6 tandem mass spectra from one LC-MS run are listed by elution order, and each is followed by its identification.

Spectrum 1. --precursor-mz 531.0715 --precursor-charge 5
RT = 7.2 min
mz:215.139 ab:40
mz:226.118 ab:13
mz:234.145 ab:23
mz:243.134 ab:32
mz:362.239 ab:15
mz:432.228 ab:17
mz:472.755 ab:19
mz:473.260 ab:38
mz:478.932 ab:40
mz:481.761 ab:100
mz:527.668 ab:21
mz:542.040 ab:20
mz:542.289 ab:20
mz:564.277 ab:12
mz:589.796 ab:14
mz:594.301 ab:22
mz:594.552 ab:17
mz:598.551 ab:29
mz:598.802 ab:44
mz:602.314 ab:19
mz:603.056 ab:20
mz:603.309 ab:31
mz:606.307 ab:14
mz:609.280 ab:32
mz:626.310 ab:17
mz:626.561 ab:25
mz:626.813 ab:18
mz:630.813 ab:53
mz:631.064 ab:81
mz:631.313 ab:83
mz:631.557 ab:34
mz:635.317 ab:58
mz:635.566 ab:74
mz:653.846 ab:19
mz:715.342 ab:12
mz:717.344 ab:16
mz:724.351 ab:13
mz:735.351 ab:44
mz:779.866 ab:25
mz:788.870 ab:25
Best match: IEEDKKETEDKKTDVKEEDKSK
Probability: 0.90
Monoisotopic mass: 2650.3185 Da | Mass error: +1.0 ppm | Protein: Histone deacetylase 2 (HDAC2, Q92769)
Fragment matches: 234.145 = y2, 362.239 = y3, 606.307 = y5, 735.351 = y6, 432.228 = y7++, 481.761 = y8++, 589.796 = y10++, 653.846 = y11++, 478.932 = y12+++, 243.134 = b2, 609.280 = b10++, 717.344 = y6-H2O, 472.755 = y8-H2O++, 215.139 = a2, 527.668 = parent-NH3^5

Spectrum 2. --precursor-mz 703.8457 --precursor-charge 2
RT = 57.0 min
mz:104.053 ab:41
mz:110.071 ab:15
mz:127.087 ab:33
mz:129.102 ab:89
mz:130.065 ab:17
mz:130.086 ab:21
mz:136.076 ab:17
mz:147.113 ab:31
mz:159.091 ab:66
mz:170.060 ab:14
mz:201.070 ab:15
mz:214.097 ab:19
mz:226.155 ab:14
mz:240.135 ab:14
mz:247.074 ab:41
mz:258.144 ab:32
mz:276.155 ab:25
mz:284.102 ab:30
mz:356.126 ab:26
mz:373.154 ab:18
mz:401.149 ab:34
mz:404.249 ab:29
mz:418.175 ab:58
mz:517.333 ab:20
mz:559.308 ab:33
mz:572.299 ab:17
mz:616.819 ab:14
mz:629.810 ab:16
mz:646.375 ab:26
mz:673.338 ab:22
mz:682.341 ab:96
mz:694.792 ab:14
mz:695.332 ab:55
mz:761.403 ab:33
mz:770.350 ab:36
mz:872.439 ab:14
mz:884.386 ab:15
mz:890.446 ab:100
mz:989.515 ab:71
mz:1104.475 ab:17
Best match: (carb)-MDKVEDELKEK
Probability: 0.99
Monoisotopic mass: 1405.6759 Da | Mass error: +0.7 ppm | Protein: Structural maintenance of chromosomes protein 1A (SMC1A, Q14683)
Fragment matches: 147.113 = y1, 276.155 = y2, 404.249 = y3, 517.333 = y4, 646.375 = y5, 761.403 = y6, 890.446 = y7, 989.515 = y8, 559.308 = y9++, 616.819 = y10++, 418.175 = b3, 129.102 = y1-H2O, 130.086 = y1-NH3, 258.144 = y2-H2O, 872.439 = y7-H2O, 401.149 = b3-NH3, 695.332 = parent-NH3++, 104.053 = imm. M

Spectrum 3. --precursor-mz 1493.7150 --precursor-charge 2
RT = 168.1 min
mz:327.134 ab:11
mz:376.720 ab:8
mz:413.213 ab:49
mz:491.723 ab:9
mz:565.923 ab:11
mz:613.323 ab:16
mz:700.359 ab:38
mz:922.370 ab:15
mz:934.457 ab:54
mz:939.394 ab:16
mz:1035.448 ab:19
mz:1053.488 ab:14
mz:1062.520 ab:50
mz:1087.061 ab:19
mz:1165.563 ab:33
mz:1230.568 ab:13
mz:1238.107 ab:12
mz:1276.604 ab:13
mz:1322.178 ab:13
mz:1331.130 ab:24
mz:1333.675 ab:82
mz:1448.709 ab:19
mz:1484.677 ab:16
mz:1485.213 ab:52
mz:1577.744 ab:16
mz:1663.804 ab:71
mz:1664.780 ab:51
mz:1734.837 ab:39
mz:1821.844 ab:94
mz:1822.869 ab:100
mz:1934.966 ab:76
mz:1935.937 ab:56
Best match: YYGQNGQQILSASQDGTLQSFSTVHEK
Probability: 0.99
Monoisotopic mass: 2985.4104 Da | Mass error: +1.7 ppm | Protein: WD repeat-containing protein 36 (WDR36, Q8NI36)
Fragment matches: 413.213 = y3, 613.323 = y5, 700.359 = y6, 934.457 = y8, 1062.520 = y9, 1333.675 = y12, 1448.709 = y13, 1663.804 = y15, 1734.837 = y16, 1821.844 = y17, 1934.966 = y18, 1238.107 = y23++, 327.134 = b2, 939.394 = b8, 1165.563 = b10, 922.370 = b8-NH3, 1035.448 = b9-NH3, 1485.213 = parent-NH3++

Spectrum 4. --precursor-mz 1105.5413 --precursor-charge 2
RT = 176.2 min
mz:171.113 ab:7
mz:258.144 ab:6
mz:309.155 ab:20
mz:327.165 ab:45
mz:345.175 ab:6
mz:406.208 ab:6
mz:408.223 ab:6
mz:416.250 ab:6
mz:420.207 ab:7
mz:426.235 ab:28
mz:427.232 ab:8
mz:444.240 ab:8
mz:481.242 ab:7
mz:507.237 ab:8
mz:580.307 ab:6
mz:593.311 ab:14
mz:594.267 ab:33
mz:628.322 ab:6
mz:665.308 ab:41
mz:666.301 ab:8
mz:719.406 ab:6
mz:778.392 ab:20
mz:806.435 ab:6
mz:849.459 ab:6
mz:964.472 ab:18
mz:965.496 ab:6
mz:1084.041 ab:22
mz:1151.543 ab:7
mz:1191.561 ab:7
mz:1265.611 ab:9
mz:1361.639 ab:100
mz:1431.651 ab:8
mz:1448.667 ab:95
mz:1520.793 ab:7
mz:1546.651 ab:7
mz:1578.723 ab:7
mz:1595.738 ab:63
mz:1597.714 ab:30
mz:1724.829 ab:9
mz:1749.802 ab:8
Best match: AVSSVK(carb)FSPNGEWLASSSADK
Probability: 0.99
Monoisotopic mass: 2209.0651 Da | Mass error: +1.3 ppm | Protein: WD repeat-containing protein 5 (WDR5, P61964)
Fragment matches: 420.207 = y4, 507.237 = y5, 594.267 = y6, 665.308 = y7, 778.392 = y8, 964.472 = y9, 1361.639 = y13, 1448.667 = y14, 1595.738 = y15, 171.113 = b2, 258.144 = b3, 345.175 = b4, 444.240 = b5, 849.459 = b8, 1431.651 = y14-NH3, 1578.723 = y15-NH3, 1749.802 = y16-NH3, 327.165 = b4-H2O, 426.235 = b5-H2O, 416.250 = a5, 406.208 = int. K(carb)FS

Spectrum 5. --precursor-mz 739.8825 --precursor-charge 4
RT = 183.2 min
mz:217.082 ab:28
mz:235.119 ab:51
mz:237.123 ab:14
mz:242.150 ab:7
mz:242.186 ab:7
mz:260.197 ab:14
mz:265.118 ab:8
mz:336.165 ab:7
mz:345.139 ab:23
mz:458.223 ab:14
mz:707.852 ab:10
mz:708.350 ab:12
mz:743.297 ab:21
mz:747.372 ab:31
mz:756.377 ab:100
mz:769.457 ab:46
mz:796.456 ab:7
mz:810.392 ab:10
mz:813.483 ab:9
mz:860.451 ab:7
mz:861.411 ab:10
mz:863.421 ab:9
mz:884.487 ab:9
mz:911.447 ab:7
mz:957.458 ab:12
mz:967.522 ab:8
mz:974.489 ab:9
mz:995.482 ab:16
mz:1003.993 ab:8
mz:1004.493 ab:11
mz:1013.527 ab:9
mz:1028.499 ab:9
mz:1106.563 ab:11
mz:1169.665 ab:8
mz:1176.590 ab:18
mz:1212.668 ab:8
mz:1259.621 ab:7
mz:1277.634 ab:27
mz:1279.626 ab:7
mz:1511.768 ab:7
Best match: SEQLKPLK(carb)TYVDPHTYEDPNQAVLK
Probability: 0.85
Other contenders: SEQLK(carb)PLKTYVDPHTYEDPNQAVLK [0.10]
Monoisotopic mass: 2955.4978 Da | Mass error: +1.0 ppm | Protein: Ephrin type-A receptor 2 (EPHA2, P29317)
Fragment matches, assuming the first: 260.197 = y2, 769.457 = y7, 884.487 = y8, 1013.527 = y9, 1176.590 = y10, 1277.634 = y11, 707.852 = y12++, 756.377 = y13++, 863.421 = y15++, 995.482 = y17++, 217.082 = b2, 345.139 = b3, 458.223 = b4, 796.456 = b7, 242.186 = y2-H2O, 1259.621 = y11-H2O, 747.372 = y13-H2O++, 1028.499 = b17-NH3++, 235.119 = int. PH, 237.123 = int. TY-CO, 242.150 = int. QL, 265.118 = int. TY, 336.165 = int. PHT, 743.297 = int. PHTYED, 708.350 = y12++ M+1

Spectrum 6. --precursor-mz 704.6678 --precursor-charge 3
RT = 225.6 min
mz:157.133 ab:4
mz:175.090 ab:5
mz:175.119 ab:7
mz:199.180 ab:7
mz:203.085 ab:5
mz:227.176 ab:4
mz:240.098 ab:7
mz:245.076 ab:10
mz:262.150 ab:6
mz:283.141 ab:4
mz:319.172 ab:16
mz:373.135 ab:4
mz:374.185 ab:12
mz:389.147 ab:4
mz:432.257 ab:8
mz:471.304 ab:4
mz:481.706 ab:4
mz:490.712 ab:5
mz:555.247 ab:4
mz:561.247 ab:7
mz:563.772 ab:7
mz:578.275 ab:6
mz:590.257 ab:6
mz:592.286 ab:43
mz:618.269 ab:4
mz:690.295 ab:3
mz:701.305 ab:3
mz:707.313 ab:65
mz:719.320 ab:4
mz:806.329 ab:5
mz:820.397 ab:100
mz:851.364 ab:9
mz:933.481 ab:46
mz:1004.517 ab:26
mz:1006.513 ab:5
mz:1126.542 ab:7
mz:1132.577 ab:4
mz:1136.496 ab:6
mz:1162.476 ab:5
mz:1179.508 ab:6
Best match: (carb)-AMKGFGTDEQAIIDC(cam)LGSR
Probability: 0.99
Monoisotopic mass: 2110.9776 Da | Mass error: +1.9 ppm | Protein: Annexin A11 (ANXA11, P50995)
Fragment matches: 175.119 = y1, 262.150 = y2, 319.172 = y3, 432.257 = y4, 592.286 = y5, 707.313 = y6, 820.397 = y7, 933.481 = y8, 1004.517 = y9, 1132.577 = y10, 374.185 = b3, 578.275 = b5, 851.364 = b8, 490.712 = b9++, 1179.508 = b11, 590.257 = b11++, 561.247 = b5-NH3, 618.269 = b6-NH3, 719.320 = b7-NH3, 481.706 = b9-H2O++, 1162.476 = b11-NH3, 199.180 = int. II-CO, 227.176 = int. II, 245.076 = int. DE, 373.135 = int. DEQ, 389.147 = int. IDC(cam)

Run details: The sample was prepared from Homo sapiens. Digest: trypsin. Fragmented by HCD.